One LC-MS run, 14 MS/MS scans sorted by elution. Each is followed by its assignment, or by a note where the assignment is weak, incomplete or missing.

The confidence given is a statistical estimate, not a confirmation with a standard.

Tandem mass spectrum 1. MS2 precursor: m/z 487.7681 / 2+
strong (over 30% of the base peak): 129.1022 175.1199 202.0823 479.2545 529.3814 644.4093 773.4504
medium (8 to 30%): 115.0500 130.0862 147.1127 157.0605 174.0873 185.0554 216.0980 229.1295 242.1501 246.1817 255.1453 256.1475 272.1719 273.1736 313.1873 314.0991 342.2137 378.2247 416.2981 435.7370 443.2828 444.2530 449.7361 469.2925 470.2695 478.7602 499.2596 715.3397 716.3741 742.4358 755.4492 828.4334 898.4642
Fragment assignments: 147.1127 y1 +K; 416.2981 y3 +RL; 529.3814 y4 +L; 644.4093 y5 +D; 773.4504 y6 +E; 444.2530 y7^2 +N; 202.0823 b2 +SN; 715.3397 b6; 129.1022 y1-18; 130.0862 y1-17; 755.4492 y6-18; 378.2247 y6-18^2; 435.7370 y7-17^2; 185.0554 b2-17; 314.0991 b3-17; 174.0873 a2; 478.7602 precursor-18^2; 479.2545 precursor-17^2
Proposed sequence: SNEDLRLK
Assignment confidence: very high, 99%
Competing matches: none found
Chemical formula: C40H71N13O15
Monoisotopic mass: 973.5193 Da
Precursor error: +2.4 ppm
Matched intensity: 58%
Stretches of unproven order: none

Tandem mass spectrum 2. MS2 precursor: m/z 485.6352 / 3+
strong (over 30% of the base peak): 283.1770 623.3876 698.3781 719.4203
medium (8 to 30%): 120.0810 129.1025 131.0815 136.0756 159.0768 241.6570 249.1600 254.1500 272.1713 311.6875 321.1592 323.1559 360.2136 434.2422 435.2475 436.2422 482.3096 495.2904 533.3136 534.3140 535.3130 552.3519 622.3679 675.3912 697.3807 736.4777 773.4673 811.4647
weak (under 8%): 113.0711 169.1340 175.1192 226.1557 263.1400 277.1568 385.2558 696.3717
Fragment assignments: 175.1192 y1 +R; 272.1713 y2 +P; 385.2558 y3 +L; 482.3096 y4 +P; 241.6570 y4^2; 283.1770 y5^2 +T(-18.01); 622.3679 y6 +G; 311.6875 y6^2; 719.4203 y7 +P; 360.2136 y7^2; 226.1557 b2 +KP; 552.3519 b6; 623.3876 b7 +A; 736.4777 b8 +I; 495.2904 int PVVGAA
Proposed sequence: KPVVGAAIPGT(-18.01)PLPR
Assignment confidence: high, 90%
Competing matches: none found
Chemical formula: C68H115N19O16
Monoisotopic mass: 1453.8769 Da
Precursor error: +4.7 ppm
Matched intensity: 51%
Stretches of unproven order: K1-P2, V3-A6

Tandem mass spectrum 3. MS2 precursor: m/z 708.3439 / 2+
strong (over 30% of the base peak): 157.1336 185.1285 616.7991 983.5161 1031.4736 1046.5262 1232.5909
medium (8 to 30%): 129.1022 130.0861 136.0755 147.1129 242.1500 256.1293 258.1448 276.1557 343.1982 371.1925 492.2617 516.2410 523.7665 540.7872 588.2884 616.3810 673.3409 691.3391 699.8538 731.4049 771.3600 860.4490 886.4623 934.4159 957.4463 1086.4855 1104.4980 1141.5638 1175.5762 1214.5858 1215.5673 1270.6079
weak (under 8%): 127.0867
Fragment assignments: 886.4623 y8; 983.5161 y9 +P; 492.2617 y9^2; 540.7872 y10^2 +P; 136.0755 imm(Y)
Proposed sequence: YDGPPPLTEVDGR
Assignment confidence: moderate, 80%
Competing matches: none found

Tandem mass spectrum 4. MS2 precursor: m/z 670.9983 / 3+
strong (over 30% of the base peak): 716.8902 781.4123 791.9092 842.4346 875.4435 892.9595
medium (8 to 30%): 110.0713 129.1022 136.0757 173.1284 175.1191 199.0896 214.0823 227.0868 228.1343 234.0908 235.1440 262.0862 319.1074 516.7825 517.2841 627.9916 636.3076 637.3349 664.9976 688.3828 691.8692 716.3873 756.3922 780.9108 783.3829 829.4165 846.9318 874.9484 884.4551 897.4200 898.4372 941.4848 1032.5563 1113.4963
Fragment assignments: nothing assigned
Proposed sequence: unidentified

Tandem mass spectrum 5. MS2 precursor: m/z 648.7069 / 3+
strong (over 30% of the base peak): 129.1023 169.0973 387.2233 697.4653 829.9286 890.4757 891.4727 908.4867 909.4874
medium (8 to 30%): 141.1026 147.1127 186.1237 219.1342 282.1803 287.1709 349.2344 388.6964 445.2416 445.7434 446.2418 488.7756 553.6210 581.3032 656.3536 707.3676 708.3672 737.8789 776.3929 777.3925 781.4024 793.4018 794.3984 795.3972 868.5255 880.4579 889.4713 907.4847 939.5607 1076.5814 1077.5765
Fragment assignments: 147.1127 y1 +K; 697.4653 y6; 349.2344 y6^2; 868.5255 y8 +GN; 939.5607 y9 +A; 129.1023 y1-18; 890.4757 b17-17^2
Proposed sequence: GSDFEKKVIAGNPQLLVK via the M+1 peak
Assignment confidence: high, 90%
Competing matches: none found
Chemical formula: C88H147N23O26
Monoisotopic mass: 1942.0888 Da
Matched intensity: 19%
Stretches of unproven order: G1-I9, G11-N12, P13-V17

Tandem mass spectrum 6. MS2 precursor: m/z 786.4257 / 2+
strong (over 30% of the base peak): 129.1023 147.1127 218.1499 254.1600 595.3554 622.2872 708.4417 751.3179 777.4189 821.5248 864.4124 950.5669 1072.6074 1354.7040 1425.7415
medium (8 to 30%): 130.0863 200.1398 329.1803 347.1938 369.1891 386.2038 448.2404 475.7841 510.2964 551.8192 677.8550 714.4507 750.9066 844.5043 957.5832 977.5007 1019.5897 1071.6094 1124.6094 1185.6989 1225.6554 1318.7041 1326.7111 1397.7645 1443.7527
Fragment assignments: 147.1127 y1 +K; 218.1499 y2 +A; 347.1938 y3 +E; 448.2404 y4 +T; 622.2872 y5 +C(+71.04); 864.4124 y7 +LE; 977.5007 y8 +I; 1318.7041 y11 +DII; 254.1600 b2 +PR; 369.1891 b3 +D; 595.3554 b5 +II; 708.4417 b6 +I; 821.5248 b7 +L; 950.5669 b8 +E; 475.7841 b8^2; 1124.6094 b9 +C(+71.04); 1225.6554 b10 +T; 1354.7040 b11 +E; 677.8550 b11^2; 1425.7415 b12 +A; 129.1023 y1-18; 130.0863 y1-17; 200.1398 y2-18; 329.1803 y3-18; 1326.7111 a11; 777.4189 precursor-18^2
Proposed sequence: PRDIIILEC(+71.04)TEAK
Assignment confidence: high, 90%
Competing matches: none found
Chemical formula: C68H118N18O22S
Monoisotopic mass: 1570.8389 Da
Precursor error: -1.3 ppm
Matched intensity: 77%
Stretches of unproven order: P1-R2

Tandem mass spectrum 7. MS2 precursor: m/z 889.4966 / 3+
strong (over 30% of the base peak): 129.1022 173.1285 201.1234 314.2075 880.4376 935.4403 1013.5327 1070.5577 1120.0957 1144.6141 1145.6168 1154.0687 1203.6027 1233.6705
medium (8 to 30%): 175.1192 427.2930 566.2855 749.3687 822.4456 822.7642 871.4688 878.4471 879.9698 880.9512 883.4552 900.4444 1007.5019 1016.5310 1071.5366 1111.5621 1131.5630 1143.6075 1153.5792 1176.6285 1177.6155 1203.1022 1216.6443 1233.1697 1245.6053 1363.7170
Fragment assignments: 175.1192 y1 +R; 749.3687 y6; 935.4403 y7 +W; 1131.5630 y9 +PV; 566.2855 y9^2; 1245.6053 y10 +N; 1013.5327 y18^2; 1070.5577 y19^2 +N; 1120.0957 y20^2 +V; 1176.6285 y21^2 +I; 1233.1697 y22^2 +L; 822.4456 y22^3; 201.1234 b2 +TV; 314.2075 b3 +L; 427.2930 b4 +I; 878.4471 y15-17^2; 173.1285 a2; 1233.6705 y22^2 isotope
Proposed sequence: TVLIVNPGVKVNSVNPVWKEGMER via the M+1 peak
Assignment confidence: high, 90%
Competing matches: none found
Chemical formula: C119H197N33O34S
Monoisotopic mass: 2664.4421 Da
Matched intensity: 51%
Stretches of unproven order: T1-V2, P7-V14, P16-V17, K19-E23

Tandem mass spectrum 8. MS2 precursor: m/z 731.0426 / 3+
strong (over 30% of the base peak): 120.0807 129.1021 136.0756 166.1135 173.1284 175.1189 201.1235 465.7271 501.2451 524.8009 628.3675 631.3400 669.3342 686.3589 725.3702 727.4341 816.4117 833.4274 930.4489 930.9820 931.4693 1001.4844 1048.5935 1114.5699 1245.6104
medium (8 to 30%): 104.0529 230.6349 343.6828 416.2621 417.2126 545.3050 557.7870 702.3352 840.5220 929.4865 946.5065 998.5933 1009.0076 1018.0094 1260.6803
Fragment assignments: 175.1189 y1 +R; 166.1135 y2^2 +R; 230.6349 y3^2 +E; 686.3589 y5 +PE; 343.6828 y5^2; 833.4274 y6 +F; 417.2126 y6^2; 946.5065 y7 +I; 631.3400 y10^2 +ALM; 930.9820 y16^2; 702.3352 b6; 930.4489 b8 +LD; 465.7271 b8^2; 1001.4844 b9 +A; 501.2451 b9^2; 1114.5699 b10 +L; 557.7870 b10^2; 1245.6104 b11 +M; 1009.0076 b17^2; 669.3342 y5-17; 929.4865 y7-17; 725.3702 precursor-17^3; 104.0529 imm(M); 120.0807 imm(F)
Proposed sequence: C(+71.04)RTQAALDALMIFPEERR
Assignment confidence: moderate, 70%
Competing matches: none found

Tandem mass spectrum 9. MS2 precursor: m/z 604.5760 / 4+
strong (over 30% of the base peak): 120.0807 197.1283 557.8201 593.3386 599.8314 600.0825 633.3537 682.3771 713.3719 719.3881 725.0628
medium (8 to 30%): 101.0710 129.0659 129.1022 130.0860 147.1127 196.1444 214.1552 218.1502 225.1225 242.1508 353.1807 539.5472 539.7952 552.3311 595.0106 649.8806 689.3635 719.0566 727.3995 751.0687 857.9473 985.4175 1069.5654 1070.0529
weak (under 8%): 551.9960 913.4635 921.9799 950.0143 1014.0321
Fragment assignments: 557.8201 y11^2; 593.3386 y12^2 +A; 649.8806 y13^2 +L; 1070.0529 y21^2; 985.4175 b9-18; 101.0710 a1; 242.1508 int LAG; 120.0807 imm(F)
Proposed sequence: QFHVTGMDSLLAGAIATRADAIR via the M+1 peak
Assignment confidence: low, 60%
Competing matches: SGNPVFLKDIWPSSGEIAEAVAK - very low, 5%
More than one sequence is compatible with the scan.

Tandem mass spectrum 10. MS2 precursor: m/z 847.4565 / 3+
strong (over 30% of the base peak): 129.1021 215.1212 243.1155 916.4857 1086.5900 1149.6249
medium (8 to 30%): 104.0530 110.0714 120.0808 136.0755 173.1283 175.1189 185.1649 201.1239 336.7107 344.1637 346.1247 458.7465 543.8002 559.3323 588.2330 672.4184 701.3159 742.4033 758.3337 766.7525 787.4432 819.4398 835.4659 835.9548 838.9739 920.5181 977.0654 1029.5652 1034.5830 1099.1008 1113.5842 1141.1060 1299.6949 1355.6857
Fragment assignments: 175.1189 y1 +R; 559.3323 y5; 672.4184 y6 +L; 336.7107 y6^2; 787.4432 y7 +D; 916.4857 y8 +E; 458.7465 y8^2; 1029.5652 y9 +I; 1086.5900 y10 +G; 543.8002 y10^2; 1299.6949 y12 +NV; 835.4659 y15^2 +KLE; 920.5181 y17^2 +GI; 977.0654 y18^2 +L; 1034.5830 y19^2 +D; 1099.1008 y20^2 +E; 1149.6249 y21^2 +T; 766.7525 y21^3; 243.1155 b2 +(+26.02)-CI; 344.1637 b3 +T; 588.2330 b5 +ED; 701.3159 b6 +L; 758.3337 b7 +G; 1355.6857 b12; 1141.1060 y21-17^2; 215.1212 a2; 346.1247 int TED
Proposed sequence: (+26.02)-CITEDLGIKLENVGIEDLGQAKR
Assignment confidence: high, 85%
Competing matches: none found
Monoisotopic mass: 2539.3316 Da
Precursor error: +6.3 ppm
Matched intensity: 78%
Stretches of unproven order: C1-I2, K9-E11, G19-K22

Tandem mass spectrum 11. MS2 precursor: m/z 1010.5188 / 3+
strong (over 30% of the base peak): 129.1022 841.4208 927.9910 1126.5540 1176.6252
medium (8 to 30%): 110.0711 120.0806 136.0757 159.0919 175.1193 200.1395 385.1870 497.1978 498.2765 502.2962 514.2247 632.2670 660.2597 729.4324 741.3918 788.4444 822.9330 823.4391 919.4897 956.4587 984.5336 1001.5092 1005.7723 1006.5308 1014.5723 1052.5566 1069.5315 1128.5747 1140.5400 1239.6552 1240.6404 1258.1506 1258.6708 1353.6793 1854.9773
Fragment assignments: 175.1193 y1 +R; 841.4208 y7; 1069.5315 y9 +LD; 1126.5540 y10 +G; 1353.6793 y12 +NI; 741.3918 y13^2 +K; 1854.9773 y16 +PLY; 927.9910 y16^2; 984.5336 y17^2 +I; 1176.6252 y20^2 +PTW; 1258.1506 y21^2 +Y; 514.2247 b5; 497.1978 b5-17; 660.2597 b6-17; 385.1870 int PTW; 729.4324 int PLYKNI; 120.0806 imm(F); 136.0757 imm(Y); 159.0919 imm(W)
Proposed sequence: LGNNDYPTWIPLYKNIGLDPSSFTFR via the M+1 peak
Assignment confidence: very high, 99%
Competing matches: none found
Chemical formula: C142H206N34O40
Monoisotopic mass: 3027.5131 Da
Matched intensity: 63%
Stretches of unproven order: L1-D5, P7-W9, P11-Y13, N15-I16, L18-D19, P20-F25

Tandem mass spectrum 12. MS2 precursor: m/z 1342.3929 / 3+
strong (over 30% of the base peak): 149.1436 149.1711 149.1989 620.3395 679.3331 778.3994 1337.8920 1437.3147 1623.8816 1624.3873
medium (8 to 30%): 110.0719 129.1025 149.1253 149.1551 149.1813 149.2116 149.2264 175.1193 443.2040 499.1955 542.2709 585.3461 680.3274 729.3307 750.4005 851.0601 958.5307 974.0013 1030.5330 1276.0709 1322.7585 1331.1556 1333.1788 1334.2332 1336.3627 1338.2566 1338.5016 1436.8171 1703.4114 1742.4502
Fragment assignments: 620.3395 y6; 443.2040 b4; 542.2709 b5 +V; 679.3331 b6 +H; 778.3994 b7 +V; 129.1025 y1-18; 750.4005 a7; 110.0719 imm(H)
Proposed sequence: AHYAVHVPGGEAIGELTSGVLSPSLMKGIALAYLPAAYAK via the M+2 peak
Assignment confidence: low, 60%
Competing matches: none found

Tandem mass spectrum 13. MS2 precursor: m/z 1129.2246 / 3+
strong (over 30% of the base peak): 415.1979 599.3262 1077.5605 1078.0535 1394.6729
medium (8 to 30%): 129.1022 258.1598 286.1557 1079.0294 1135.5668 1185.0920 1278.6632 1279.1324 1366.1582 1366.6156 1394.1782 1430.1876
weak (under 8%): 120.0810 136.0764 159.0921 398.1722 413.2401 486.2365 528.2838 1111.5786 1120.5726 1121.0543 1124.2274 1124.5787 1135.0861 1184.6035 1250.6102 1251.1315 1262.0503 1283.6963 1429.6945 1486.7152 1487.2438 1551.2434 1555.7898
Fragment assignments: 1077.5605 y20^2; 1135.0861 y21^2 +D; 1184.6035 y22^2 +V; 1278.6632 y24^2 +GM; 1429.6945 y27^2 +AGC(+71.04); 286.1557 b2 +WV; 415.1979 b3 +E; 528.2838 b4 +I; 599.3262 b5 +A; 1394.1782 b25^2; 258.1598 a2; 413.2401 int VEIA; 120.0810 imm(F); 159.0921 imm(W); 1078.0535 y20^2 isotope
Proposed sequence: WVEIAGC(+71.04)GMVDPNVFEAVDRELGLDPGAQAR
Assignment confidence: very low, 35%
Competing matches: none found

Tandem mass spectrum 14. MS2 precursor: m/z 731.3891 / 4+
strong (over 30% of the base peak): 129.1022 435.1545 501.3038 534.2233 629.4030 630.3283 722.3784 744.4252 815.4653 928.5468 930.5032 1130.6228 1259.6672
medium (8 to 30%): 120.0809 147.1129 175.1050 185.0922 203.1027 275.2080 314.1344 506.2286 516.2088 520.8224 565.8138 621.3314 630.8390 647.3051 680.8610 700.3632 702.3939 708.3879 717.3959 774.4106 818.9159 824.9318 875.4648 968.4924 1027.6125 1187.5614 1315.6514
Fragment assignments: 520.8224 y9^2; 774.4106 y13^2; 824.9318 y14^2 +T; 875.4648 y15^2 +T; 702.3939 b6; 930.5032 b8 +LD; 708.3879 y12-17^2; 120.0809 imm(F)
Proposed sequence: RLGIDFLDLQ(+0.98)TTDNFMPPLRALFAR via the M+1 peak
Assignment confidence: low, 55%
Competing matches: RLGIDFLDLQTTDNFMPPLRALFAR via the M+2 peak - very low, 30%
A deamidated peptide is hard to tell from a heavier isotope of the unmodified one.

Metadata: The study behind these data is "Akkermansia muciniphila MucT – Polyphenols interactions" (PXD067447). The sample was obtained from Akkermansia muciniphila ATCC BAA-835. Sample details: strain: MucT (ATCC BAA-835); material: cells; medium: basal medium; treatment: vehicle control; time: 21 h. The digesting enzyme was trypsin. Instrument: Orbitrap Exploris 480; fragmentation: HCD.